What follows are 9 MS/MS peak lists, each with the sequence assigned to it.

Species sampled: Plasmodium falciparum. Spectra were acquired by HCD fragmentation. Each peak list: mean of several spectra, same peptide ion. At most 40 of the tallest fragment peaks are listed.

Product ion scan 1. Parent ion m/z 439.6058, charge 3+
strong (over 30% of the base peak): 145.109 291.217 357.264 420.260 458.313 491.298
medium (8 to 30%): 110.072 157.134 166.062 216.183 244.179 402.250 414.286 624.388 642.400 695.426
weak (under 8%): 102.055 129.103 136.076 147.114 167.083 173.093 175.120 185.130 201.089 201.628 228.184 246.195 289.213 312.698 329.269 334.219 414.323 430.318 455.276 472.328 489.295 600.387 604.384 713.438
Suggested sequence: [+144.1021]-VITPSAIAEK[+144.1021]
Estimated probability: 99%
Assignments: y1 at 291.22 | y3 at 491.30 | b3 at 458.31 | y2 at 420.26 | whole tag at 145.11 | b2 at 357.26 | b1 at 244.18 | y2-H2O at 402.25 | b5-H2O at 624.39 | internal AI-CO at 157.13 | b6-H2O at 695.43 | a1 at 216.18 | b5 at 642.40 | y4 at 604.38 | internal AE-CO at 173.09 | internal AI at 185.13 | b6 at 713.44 | immonium E at 102.06 | a3 at 430.32 | internal AE at 201.09 | a2 at 329.27 | y2-H2O^2 at 201.63

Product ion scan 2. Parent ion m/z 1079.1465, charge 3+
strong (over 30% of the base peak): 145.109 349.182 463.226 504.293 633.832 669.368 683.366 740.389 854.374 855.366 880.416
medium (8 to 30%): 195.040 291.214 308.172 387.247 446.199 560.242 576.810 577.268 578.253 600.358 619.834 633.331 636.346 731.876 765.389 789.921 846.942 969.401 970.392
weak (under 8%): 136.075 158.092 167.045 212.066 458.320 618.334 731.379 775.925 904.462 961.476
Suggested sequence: [+144.1021]-YLTNEDK[+144.1021]NVNVNNDDDDDNYNNSSR
Estimated probability: 99%
Assignments: b8^2 at 633.83 | b10^2 at 740.39 | y3 at 349.18 | y4 at 463.23 | b9^2 at 683.37 | b6 at 880.42 | whole tag at 145.11 | y7 at 854.37 | y7 M+1 at 855.37 | b3-H2O at 504.29 | b11^2 at 789.92 | y5 at 577.27 | b7^2 at 576.81 | b4 at 636.35 | b5 at 765.39 | b12^2 at 846.94 | internal K[+144.1021]NVN at 600.36 | y8 M+1 at 970.39 | b10-NH3^2 at 731.88 | y8 at 969.40 | b1 at 308.17 | y4-NH3 at 446.20 | internal K[+144.1021]N at 387.25 | y5-NH3 at 560.24 | b4-H2O at 618.33 | b10-H2O^2 at 731.38 | immonium Y at 136.08 | y1-NH3 at 158.09 | b14^2 at 961.48

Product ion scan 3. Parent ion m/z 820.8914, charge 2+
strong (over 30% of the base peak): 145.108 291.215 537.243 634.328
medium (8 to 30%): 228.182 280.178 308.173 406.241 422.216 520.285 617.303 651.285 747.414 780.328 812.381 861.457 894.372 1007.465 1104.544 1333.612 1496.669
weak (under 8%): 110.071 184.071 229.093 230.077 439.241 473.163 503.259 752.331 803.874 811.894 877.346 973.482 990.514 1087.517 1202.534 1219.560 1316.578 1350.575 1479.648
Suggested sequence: [+144.1021]-YNDNENINNDK[+144.1021]
Estimated probability: 99%
Assignments: y1 at 291.22 | b3 at 537.24 | whole tag at 145.11 | y4 at 634.33 | b6 at 894.37 | p-NH3^2 at 812.38 | y3 at 520.29 | b1 at 308.17 | b5 at 780.33 | y6 at 861.46 | y2 at 406.24 | b4 at 651.29 | y8 at 1104.54 | y5 at 747.41 | b2 at 422.22 | a1 at 280.18 | y4-NH3 at 617.30 | y10 at 1333.61 | b6-NH3 at 877.35 | internal NN at 229.09 | p-H2O^2 at 811.89 | internal ND at 230.08 | y8-NH3 at 1087.52 | y9 at 1219.56 | a5 at 752.33 | y10-NH3 at 1316.58 | b10 at 1350.58 | y3-NH3 at 503.26 | y9-NH3 at 1202.53 | internal NDNE at 473.16

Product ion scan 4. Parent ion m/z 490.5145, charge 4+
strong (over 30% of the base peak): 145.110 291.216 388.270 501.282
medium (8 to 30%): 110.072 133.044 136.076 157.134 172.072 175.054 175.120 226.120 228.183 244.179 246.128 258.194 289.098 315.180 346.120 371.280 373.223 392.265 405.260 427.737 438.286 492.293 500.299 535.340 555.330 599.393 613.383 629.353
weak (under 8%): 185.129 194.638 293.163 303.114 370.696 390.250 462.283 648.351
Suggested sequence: [+144.1021]-VEQFC[+57.0215]IALPQHSNK[+144.1021]
Estimated probability: 99%
Assignments: y1 at 291.22 | whole tag at 145.11 | b3 at 501.28 | immonium H at 110.07 | y3 at 492.29 | y6^2 at 427.74 | immonium C(cam) at 133.04 | y4^2 at 315.18 | y4 at 629.35 | y2 at 405.26 | b2 at 373.22 | b1 at 244.18 | b4 at 648.35 | y5-NH3^2 at 370.70

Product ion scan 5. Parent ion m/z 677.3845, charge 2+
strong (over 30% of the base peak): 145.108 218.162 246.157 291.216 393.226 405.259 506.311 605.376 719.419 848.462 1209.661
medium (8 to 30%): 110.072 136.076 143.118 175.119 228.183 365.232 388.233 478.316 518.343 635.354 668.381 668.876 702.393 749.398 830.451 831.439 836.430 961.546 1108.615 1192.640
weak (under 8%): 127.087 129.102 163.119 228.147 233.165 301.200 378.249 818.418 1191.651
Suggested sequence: [+144.1021]-TFLENSLNK[+144.1021]
Estimated probability: 99%
Assignments: y1 at 291.22 | whole tag at 145.11 | y2 at 405.26 | b1 at 246.16 | a1 at 218.16 | b2 at 393.23 | y5 at 719.42 | y6 at 848.46 | b3 at 506.31 | y4 at 605.38 | b4 at 635.35 | a3 at 478.32 | y3 at 518.34 | y8 at 1108.62 | y7 at 961.55 | p-NH3^2 at 668.88 | y2-NH3 at 388.23 | b5 at 749.40 | p-H2O^2 at 668.38 | y6-H2O at 830.45 | y5-NH3 at 702.39 | b6 at 836.43 | y6-NH3 at 831.44 | a2 at 365.23 | b6-H2O at 818.42

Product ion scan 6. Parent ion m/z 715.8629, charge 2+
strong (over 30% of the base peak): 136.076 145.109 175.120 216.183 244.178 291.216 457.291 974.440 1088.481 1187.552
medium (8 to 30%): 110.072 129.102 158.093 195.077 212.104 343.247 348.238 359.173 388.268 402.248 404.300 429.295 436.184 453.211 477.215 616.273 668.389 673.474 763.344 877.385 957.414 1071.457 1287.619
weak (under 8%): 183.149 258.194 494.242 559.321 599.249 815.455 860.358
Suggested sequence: [+144.1021]-VVNPNFYYDR
Estimated probability: 99%
Assignments: y7 at 974.44 | whole tag at 145.11 | b3 at 457.29 | y1 at 175.12 | b1 at 244.18 | y9 at 1187.55 | y8 at 1088.48 | immonium Y at 136.08 | a1 at 216.18 | internal NP at 212.10 | b2 at 343.25 | y4 at 616.27 | internal PNF at 359.17 | y3 at 453.21 | a3 at 429.30 | b5 at 668.39 | y6 at 877.39 | y5 at 763.34 | y1-NH3 at 158.09 | y3-NH3 at 436.18 | y8-NH3 at 1071.46 | y7-NH3 at 957.41 | y6-NH3 at 860.36 | y4-NH3 at 599.25 | b6 at 815.46

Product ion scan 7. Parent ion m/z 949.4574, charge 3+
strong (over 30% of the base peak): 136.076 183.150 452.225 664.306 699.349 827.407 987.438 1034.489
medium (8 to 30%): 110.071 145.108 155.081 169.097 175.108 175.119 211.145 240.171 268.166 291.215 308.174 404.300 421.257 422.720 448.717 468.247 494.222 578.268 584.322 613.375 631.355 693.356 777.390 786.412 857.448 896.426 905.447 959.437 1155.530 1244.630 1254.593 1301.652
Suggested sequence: [+144.1021]-YIYDQC[+57.0215]PAVAGYGPIEQLPDYNR
Estimated probability: 99%
Assignments: y5 at 664.31 | b6 at 987.44 | b4 at 699.35 | immonium Y at 136.08 | b5 at 827.41 | y3 at 452.23 | internal PI-CO at 183.15 | y8 at 1034.49 | b8 at 1155.53 | y11 at 1301.65 | y6 at 777.39 | y10 at 1244.63 | y7 at 905.45 | internal PI at 211.15 | b2 at 421.26 | y1 at 175.12 | internal PA at 169.10 | b3 at 584.32 | internal PAV at 268.17 | whole tag at 145.11 | a6 at 959.44 | b1 at 308.17 | internal GP at 155.08 | internal PIEQ at 468.25 | b9 at 1254.59

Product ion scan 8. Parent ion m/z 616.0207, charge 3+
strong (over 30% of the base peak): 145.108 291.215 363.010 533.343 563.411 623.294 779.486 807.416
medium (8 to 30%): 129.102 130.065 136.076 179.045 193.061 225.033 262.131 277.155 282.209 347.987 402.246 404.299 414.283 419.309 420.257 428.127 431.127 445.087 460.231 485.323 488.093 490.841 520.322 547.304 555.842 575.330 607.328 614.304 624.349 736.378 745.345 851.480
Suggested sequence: [+144.1021]-WEYIAFITDK[+144.1021]K[+144.1021]
Estimated probability: 99%
Assignments: y1 at 291.22 | y2 at 563.41 | b3 at 623.29 | b5 at 807.42 | whole tag at 145.11 | y4 at 779.49 | y2^2 at 282.21 | y6^2 at 520.32 | y7^2 at 555.84 | immonium Y at 136.08 | b2 at 460.23 | internal YI at 277.16 | b4 at 736.38

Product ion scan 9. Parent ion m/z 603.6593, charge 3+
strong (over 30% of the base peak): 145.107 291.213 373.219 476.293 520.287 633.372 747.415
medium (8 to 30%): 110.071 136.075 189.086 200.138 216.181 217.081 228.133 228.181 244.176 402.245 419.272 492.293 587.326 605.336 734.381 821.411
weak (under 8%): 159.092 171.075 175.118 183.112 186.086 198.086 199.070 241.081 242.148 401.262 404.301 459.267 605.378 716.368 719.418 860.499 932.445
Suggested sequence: [+144.1021]-VEFINIQSEEGQK[+144.1021]
Estimated probability: 99%
Assignments: b3 at 520.29 | y1 at 291.21 | b5 at 747.42 | y3 at 476.29 | whole tag at 145.11 | b4 at 633.37 | b2 at 373.22 | y6 at 821.41 | y4 at 605.34 | a3 at 492.29 | y2-NH3 at 402.25 | b1 at 244.18 | y4-H2O at 587.33 | internal SE at 217.08 | internal IN-CO at 200.14 | internal SE-CO at 189.09 | internal IN at 228.13 | a1 at 216.18 | y5 at 734.38 | y2 at 419.27 | internal SE-H2O at 199.07 | a5 at 719.42 | b6 at 860.50 | y3-NH3 at 459.27 | y7-NH3 at 932.45 | y2-H2O at 401.26 | internal IQ at 242.15 | a4 at 605.38 | y5-H2O at 716.37 | internal GQ at 186.09